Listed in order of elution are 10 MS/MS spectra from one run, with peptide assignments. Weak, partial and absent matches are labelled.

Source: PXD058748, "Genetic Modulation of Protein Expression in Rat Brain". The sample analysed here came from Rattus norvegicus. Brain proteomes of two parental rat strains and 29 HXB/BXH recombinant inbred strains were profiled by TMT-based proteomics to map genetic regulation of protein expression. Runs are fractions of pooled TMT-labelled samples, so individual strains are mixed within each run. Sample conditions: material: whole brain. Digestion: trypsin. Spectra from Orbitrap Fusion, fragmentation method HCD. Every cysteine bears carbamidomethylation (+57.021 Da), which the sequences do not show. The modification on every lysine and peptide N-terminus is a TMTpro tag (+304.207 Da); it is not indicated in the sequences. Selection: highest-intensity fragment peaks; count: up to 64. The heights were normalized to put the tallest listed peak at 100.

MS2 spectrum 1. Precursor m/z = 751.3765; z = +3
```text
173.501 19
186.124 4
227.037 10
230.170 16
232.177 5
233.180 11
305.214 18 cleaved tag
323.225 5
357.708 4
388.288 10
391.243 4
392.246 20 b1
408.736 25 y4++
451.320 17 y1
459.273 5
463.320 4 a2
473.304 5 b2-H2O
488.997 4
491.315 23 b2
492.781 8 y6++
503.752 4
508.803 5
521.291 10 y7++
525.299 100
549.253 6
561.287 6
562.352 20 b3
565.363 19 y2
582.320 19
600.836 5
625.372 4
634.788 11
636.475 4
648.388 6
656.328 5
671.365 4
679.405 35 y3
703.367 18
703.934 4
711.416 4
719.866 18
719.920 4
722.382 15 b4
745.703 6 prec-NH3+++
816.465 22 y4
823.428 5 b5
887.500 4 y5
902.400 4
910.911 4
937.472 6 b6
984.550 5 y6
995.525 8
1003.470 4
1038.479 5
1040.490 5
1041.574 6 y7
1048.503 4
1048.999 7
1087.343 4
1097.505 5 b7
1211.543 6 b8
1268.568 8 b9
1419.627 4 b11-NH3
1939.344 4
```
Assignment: SVACTNCNGPAHNNK - confident, 99%
Precursor error: -0.3 ppm

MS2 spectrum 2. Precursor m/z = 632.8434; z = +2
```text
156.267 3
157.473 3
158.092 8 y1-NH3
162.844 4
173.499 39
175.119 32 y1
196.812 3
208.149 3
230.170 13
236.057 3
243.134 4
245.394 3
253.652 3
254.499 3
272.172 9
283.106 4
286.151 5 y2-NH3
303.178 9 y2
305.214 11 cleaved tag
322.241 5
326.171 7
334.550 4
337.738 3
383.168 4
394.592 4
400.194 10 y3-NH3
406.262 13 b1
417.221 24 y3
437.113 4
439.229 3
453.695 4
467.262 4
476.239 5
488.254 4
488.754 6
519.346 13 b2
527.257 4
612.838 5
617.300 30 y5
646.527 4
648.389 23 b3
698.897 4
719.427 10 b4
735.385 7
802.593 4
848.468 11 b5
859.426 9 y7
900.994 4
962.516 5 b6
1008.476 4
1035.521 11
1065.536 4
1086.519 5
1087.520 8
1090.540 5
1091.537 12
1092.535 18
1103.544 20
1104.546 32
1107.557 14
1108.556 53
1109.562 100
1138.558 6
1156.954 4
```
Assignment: TLEAENQR - confident, 99%
Precursor error: -1.7 ppm

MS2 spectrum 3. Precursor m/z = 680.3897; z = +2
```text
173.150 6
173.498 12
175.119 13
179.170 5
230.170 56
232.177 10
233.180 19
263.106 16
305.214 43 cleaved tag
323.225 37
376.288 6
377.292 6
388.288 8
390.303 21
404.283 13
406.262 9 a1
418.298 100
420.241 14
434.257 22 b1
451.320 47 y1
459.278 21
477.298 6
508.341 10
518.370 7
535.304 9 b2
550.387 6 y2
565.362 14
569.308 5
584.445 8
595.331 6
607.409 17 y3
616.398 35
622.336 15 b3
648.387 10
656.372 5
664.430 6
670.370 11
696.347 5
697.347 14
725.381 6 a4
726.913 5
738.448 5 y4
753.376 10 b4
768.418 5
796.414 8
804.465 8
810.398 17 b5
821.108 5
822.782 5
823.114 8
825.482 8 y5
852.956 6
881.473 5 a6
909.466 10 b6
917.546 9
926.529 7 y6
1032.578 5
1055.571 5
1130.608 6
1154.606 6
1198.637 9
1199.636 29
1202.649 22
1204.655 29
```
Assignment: ETSMGVK - confident, 99%
Precursor error: -5.6 ppm

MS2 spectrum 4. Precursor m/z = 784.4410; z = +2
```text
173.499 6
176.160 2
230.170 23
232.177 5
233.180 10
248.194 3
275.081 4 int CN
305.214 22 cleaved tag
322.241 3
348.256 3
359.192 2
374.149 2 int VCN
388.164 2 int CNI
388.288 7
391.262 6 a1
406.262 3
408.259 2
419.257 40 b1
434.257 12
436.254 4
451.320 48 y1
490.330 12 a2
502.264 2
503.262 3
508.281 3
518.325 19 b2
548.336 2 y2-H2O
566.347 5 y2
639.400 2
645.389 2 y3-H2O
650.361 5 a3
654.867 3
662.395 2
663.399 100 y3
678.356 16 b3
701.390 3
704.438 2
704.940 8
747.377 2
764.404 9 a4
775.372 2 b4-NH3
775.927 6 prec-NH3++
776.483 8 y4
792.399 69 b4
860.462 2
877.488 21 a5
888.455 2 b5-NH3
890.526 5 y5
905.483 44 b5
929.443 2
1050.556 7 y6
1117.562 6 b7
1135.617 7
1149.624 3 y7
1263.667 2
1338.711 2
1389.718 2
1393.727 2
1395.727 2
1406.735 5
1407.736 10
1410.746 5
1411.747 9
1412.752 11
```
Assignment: NVCNIPDK - confident, 99%
Precursor error: -0.7 ppm

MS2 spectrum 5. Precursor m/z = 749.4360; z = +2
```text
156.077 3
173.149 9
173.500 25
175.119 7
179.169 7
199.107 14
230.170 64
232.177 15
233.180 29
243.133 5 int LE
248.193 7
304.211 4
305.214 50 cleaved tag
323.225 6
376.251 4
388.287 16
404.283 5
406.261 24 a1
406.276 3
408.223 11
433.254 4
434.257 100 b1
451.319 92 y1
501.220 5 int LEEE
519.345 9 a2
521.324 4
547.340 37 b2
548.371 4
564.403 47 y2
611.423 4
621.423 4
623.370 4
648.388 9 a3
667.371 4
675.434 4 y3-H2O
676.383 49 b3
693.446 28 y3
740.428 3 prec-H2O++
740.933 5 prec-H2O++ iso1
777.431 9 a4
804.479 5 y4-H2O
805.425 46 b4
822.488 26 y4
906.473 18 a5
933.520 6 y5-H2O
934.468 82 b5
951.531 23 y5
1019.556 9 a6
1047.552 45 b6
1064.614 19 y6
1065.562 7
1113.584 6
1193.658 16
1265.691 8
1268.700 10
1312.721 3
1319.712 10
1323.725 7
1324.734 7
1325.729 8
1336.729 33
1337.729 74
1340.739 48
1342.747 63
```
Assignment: ELEEELK - possible, 60% / EIEEELK - possible, 40%

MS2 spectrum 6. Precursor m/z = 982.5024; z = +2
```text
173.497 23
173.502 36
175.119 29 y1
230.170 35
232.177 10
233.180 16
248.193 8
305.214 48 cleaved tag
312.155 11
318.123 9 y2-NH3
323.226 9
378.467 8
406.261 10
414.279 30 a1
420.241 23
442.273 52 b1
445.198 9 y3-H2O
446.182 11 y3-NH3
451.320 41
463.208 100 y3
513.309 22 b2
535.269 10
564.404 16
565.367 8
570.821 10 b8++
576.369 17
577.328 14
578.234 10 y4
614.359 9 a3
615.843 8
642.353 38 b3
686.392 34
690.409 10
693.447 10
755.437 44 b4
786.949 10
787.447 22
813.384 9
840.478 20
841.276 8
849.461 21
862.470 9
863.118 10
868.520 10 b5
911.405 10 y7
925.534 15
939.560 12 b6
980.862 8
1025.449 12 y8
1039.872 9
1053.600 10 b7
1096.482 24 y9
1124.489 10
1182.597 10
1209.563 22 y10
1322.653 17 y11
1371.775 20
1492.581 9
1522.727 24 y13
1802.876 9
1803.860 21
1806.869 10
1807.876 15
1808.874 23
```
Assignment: HAELIANSFVDQCR - confident, 99%
Precursor error: -0.2 ppm

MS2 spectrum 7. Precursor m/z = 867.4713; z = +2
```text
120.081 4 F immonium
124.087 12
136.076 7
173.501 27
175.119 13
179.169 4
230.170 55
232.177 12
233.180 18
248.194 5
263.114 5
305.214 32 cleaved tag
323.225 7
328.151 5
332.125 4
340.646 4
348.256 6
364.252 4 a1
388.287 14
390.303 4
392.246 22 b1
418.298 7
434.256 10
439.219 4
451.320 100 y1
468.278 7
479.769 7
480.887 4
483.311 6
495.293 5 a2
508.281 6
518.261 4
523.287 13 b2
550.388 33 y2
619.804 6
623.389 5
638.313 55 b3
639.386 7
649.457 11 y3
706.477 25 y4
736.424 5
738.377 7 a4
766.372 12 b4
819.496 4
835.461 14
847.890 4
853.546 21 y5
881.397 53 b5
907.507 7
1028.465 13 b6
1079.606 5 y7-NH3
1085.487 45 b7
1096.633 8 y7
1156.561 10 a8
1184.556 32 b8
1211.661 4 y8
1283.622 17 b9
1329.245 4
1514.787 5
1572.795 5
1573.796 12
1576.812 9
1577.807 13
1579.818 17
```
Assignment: SMDQDFGVVK - confident, 99%
Precursor error: -2.0 ppm

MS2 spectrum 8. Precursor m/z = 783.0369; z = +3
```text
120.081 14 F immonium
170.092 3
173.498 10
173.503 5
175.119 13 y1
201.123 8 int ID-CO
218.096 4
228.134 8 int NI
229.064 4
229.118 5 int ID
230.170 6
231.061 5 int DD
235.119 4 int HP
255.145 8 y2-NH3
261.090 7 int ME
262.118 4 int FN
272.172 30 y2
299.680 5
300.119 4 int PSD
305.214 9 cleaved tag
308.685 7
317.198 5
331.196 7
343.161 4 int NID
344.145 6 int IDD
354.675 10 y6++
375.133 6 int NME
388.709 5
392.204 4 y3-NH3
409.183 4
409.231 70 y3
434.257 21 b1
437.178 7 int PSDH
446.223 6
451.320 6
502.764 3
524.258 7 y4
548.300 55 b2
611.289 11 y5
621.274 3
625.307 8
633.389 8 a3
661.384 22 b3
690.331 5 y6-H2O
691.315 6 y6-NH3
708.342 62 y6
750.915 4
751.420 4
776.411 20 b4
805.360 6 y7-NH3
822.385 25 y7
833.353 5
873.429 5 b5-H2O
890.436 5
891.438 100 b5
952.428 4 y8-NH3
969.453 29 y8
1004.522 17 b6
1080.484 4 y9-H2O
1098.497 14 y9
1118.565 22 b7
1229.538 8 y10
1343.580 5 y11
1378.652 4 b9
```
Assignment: ENIDDLNMEFNPSDHPR - confident, 99%
Precursor error: +0.7 ppm

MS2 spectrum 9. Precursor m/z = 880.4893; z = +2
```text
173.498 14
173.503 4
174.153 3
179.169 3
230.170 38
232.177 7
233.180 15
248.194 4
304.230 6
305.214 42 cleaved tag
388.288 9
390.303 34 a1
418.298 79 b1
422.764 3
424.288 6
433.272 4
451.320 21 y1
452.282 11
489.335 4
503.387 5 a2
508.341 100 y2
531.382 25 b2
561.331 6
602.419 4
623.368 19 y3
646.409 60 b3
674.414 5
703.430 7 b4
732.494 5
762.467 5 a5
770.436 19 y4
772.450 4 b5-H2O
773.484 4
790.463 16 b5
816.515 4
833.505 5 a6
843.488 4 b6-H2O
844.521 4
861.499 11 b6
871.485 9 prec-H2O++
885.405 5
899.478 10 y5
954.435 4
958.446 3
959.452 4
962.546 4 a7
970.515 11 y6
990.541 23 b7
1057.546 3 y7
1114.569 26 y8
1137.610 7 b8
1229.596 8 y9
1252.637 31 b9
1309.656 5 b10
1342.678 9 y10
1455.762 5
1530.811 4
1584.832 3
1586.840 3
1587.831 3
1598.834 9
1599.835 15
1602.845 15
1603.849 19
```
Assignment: LLDGSAEFDGK - confident, 99%
Precursor error: -0.5 ppm

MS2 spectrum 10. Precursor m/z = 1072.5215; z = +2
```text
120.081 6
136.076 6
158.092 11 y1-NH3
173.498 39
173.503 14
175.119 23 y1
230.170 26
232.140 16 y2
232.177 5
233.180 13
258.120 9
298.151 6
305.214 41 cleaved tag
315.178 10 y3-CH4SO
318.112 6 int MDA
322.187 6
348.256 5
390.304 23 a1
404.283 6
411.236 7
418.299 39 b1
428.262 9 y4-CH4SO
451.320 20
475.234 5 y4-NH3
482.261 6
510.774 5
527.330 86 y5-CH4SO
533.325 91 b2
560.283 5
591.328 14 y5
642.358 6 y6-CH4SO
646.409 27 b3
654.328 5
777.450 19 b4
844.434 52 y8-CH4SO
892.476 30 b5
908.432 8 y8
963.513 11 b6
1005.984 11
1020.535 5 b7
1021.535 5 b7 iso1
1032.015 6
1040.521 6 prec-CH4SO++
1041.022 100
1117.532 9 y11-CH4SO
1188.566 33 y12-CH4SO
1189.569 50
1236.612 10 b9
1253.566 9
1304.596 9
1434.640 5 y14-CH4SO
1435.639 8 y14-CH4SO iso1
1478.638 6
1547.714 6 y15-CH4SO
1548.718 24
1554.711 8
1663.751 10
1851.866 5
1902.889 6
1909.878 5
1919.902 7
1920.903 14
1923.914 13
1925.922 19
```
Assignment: LDLMDAGTDAMDVLM[Oxidation]GR - confident, 98%
Precursor error: +0.0 ppm